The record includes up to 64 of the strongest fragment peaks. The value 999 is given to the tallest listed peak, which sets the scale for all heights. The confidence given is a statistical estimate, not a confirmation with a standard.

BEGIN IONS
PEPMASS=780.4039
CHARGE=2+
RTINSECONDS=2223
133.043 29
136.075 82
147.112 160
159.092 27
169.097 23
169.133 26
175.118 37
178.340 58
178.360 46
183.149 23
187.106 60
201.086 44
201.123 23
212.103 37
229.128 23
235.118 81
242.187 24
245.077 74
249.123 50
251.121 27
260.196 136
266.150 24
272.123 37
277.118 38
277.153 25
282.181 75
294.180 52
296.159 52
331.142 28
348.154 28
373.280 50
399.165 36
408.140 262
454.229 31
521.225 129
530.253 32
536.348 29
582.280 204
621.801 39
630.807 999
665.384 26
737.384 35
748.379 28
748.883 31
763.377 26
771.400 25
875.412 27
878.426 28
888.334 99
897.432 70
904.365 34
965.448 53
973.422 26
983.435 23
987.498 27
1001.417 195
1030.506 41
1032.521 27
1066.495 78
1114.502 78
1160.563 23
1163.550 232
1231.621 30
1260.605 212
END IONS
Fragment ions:
- 133.04: Imm-C(cam)
- 147.11: y1
- 169.10: b2-H2O
- 187.11: b2
- 201.12: int. SL
- 242.19: y2-H2O
- 260.20: y2
- 282.18: b3-H2O
- 296.16: int. PPT
- 373.28: y3
- 582.28: y10++
- 621.80: y11-H2O++
- 630.81: y11++
- 771.40: precursor-H2O++
- 878.43: y7
- 965.45: y8
- 1066.50: y9
- 1163.55: y10
- 1260.61: y11
Possible identities:
#1 VSLPPTSNC[Carbamidomethyl]C[Carbamidomethyl]ALIK | 0.99
PTMs: carbamidomethylation on C9 and carbamidomethylation on C10; Calculated monoisotopic mass: 1558.7847 Da; Precursor mass error: +5.5 ppm; Matched intensity: 53%; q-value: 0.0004; Measured neutral mass: 1558.793 Da

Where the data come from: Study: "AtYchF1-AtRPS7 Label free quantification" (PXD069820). The sample is from Arabidopsis thaliana. Sample details: material: whole seedlings; time: 11 days old. The proteins had been digested by trypsin. Run on Orbitrap Fusion Lumos, fragmented with HCD.